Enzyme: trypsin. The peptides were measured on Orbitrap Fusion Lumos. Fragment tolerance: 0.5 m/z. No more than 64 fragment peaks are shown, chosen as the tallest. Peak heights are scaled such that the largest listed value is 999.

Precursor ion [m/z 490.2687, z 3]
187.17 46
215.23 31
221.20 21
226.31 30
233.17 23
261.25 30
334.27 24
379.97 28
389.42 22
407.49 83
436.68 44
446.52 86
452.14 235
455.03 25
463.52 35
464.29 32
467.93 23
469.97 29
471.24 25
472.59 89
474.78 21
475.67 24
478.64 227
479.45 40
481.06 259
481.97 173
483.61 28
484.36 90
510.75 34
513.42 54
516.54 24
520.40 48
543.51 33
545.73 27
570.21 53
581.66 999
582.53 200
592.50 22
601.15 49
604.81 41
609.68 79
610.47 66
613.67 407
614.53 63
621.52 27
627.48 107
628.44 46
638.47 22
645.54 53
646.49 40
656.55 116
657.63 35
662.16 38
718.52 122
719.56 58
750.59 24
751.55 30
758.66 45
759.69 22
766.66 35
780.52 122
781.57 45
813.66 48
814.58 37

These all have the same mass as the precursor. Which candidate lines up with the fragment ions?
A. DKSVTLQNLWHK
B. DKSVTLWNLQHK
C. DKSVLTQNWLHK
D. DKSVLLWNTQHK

D

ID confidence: secure
Peak annotations: [(407.49, "y6++"), (452.14, "y11+++"), (478.64, "b8++"), (484.36, "precursor-H2O+++"), (513.42, "y4"), (543.51, "b5"), (613.67, "y10++"), (627.48, "y5"), (628.44, "y5 13C"), (656.55, "b6"), (657.63, "b6 13C"), (813.66, "y6")]